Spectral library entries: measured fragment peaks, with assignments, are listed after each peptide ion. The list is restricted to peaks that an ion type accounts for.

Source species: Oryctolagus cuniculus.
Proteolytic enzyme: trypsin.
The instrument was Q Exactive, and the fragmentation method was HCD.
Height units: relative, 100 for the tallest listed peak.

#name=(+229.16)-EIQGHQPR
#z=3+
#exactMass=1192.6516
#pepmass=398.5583
#mz,abundance,annotation
101.071,22,imm Q
102.055,3,imm E
110.072,100,imm H
112.087,5,imm R-NH3
158.092,7,y1-NH3
167.093,10,int GH-CO
175.119,33,y1
195.088,9,int GH
230.170,14,cleaved tag
255.145,7,y2-NH3
266.124,7,int HQ
269.148,10,y4^2+
272.171,37,y2
297.659,3,y5^2+
323.146,8,int QGH
331.218,15,a1
359.212,52,b1
382.219,6,y3-H2O
383.203,9,y3-NH3
392.882,3,prec-NH3^3+
400.230,18,y3
444.302,12,a2
472.297,24,b2
537.289,10,y4
572.361,3,a3
594.311,15,y5
600.355,14,b3
640.351,6,b4-NH3
657.377,14,b4
705.344,4,y6-NH3
722.369,3,y6
How sure: high, 99%

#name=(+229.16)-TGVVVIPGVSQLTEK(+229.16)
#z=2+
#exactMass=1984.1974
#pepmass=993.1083
#mz,abundance,annotation
230.170,85,cleaved tag
254.150,7,int PGV
303.222,8,a1
331.217,12,b1
376.275,36,y1
388.239,32,b2
459.312,37,a3
469.241,7,int PGVSQ
487.308,68,b3
505.318,8,y2
558.380,13,a4
586.375,92,b4
606.365,27,y3
685.444,100,b5
719.450,12,y4
770.535,7,a6
798.528,71,b6
934.537,22,y6
1169.669,14,y9-H2O
1187.682,67,y9
1300.768,10,y10
How sure: high, 99%

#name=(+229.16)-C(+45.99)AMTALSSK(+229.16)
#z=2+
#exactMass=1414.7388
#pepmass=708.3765
#mz,abundance,annotation
230.170,100,cleaved tag
351.170,11,a1
376.274,20,y1
379.166,39,b1
422.209,11,a2
450.203,39,b2
463.307,22,y2
550.339,36,y3
581.244,19,b3
682.291,29,b4
734.456,12,y5
735.315,15,b5-H2O
753.326,25,b5
1037.581,11,y8
How sure: high, 99%